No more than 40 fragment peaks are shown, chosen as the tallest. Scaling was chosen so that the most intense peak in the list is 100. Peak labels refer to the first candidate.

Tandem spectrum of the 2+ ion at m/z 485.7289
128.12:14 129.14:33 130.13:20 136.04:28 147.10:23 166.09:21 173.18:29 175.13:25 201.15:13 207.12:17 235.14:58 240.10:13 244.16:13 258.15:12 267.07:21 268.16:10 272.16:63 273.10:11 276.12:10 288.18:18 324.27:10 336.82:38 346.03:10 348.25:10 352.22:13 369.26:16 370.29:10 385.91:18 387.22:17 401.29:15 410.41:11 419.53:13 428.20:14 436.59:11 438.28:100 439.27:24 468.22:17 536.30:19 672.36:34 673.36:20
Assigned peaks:
- 175.13: y1 +R
- 272.16: y2 +P
- 439.27: y3 +S[+79.9663]
- 536.30: y4 +P
- 673.36: y5 +H
- 385.91: y6^2+ +P
- 201.15: b2 +VT
- 438.28: y4-H3PO4
- 672.36: y6-H3PO4
- 336.82: y6-H3PO4^2+
- 173.18: a2
Best candidate: VTPHPS[+79.9663]PR
Chance of being right: 0.99
Competing matches: none found
Modifications: phosphorylation on S6
Error: -0.1 ppm
Cleavages seen: 6 of 7

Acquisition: Sample species: Mus musculus. For these measurements the instrument was Orbitrap Fusion Lumos. MS2 resolution: low (0.5 m/z tolerance).